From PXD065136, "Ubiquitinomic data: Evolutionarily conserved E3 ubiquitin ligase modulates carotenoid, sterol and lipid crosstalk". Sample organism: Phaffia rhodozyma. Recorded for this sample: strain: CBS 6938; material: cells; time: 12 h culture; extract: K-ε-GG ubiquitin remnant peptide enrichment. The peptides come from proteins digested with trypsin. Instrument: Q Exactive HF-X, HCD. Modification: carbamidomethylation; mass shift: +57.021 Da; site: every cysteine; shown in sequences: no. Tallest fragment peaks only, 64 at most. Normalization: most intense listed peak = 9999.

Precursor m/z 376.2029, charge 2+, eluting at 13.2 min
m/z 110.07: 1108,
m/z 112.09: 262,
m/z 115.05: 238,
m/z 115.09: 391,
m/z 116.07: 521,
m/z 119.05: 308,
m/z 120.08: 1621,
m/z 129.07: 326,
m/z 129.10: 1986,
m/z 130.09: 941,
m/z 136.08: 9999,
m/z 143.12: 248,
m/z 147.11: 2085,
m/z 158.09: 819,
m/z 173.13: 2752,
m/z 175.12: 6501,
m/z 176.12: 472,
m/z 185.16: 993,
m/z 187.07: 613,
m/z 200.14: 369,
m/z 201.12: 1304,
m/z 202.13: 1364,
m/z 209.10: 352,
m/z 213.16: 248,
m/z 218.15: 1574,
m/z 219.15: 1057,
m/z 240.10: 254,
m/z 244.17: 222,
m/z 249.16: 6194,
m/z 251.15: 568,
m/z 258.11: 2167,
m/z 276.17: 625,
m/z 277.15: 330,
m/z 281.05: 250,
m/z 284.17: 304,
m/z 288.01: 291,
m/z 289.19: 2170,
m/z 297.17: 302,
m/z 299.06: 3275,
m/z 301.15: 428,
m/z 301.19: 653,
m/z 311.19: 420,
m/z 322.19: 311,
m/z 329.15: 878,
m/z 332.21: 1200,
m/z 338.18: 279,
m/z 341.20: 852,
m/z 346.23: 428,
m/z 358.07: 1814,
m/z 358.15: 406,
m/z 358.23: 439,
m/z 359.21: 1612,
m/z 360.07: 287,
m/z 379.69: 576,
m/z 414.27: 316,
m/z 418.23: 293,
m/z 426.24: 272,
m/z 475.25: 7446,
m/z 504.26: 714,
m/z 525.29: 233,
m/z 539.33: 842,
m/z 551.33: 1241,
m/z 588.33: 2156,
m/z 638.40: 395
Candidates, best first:
#1 YIGEAAK (prob. 99%)
Modifications: none
Theoretical neutral mass: 750.3912 Da
Intensity explained: 51%
Cleavages seen: 6 of 6
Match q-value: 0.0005
Source protein: Heat shock protein (A0A0F7SR66)
Organism: Phaffia rhodozyma
Fragment annotation:
* 129.10 = y1-H2O
* 130.09 = y1-NH3
* 136.08 = imm Y
* 147.11 = y1
* 187.07 = internal GE
* 200.14 = y2-H2O
* 201.12 = y2-NH3
* 218.15 = y2
* 240.10 = internal GEA-H2O
* 249.16 = a2
* 258.11 = internal GEA
* 277.15 = b2
* 289.19 = y3
* 329.15 = internal GEAA
* 418.23 = y4
* 475.25 = y5
* 588.33 = y6